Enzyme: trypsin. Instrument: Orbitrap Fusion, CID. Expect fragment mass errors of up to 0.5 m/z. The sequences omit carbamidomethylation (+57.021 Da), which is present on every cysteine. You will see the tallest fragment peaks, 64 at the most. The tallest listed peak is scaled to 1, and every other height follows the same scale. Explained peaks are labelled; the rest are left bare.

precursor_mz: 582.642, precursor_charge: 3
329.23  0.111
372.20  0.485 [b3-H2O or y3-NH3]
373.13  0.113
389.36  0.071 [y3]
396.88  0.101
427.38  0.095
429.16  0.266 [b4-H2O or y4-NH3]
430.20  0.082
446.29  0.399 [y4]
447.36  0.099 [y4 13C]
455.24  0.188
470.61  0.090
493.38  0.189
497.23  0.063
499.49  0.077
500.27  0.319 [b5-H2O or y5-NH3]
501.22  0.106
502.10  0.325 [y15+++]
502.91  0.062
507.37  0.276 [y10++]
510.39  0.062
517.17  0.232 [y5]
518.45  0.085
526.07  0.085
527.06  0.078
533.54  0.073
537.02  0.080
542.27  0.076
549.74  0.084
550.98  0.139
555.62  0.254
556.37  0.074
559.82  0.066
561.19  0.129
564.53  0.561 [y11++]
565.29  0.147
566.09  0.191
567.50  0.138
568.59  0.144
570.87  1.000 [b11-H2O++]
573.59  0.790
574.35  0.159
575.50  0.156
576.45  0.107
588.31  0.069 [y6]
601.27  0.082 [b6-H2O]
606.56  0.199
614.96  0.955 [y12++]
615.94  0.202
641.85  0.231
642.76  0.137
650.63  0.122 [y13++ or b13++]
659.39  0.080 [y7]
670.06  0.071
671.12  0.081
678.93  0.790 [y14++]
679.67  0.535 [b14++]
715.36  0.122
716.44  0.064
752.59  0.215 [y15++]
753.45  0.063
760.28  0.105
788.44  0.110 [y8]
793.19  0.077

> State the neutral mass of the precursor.
The m/z less the proton mass (1.00728), all multiplied by 3, is 1744.904 Da.

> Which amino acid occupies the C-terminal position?
R, arginine.

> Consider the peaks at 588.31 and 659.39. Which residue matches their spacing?
A gap of 71.08 fits alanine (A), residue mass 71.04.

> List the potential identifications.
ELM[Oxidation]GATNPKEAAAGTIR
Probability correct: 99%
Alternative assignments: none

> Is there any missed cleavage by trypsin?
1 found, after K9.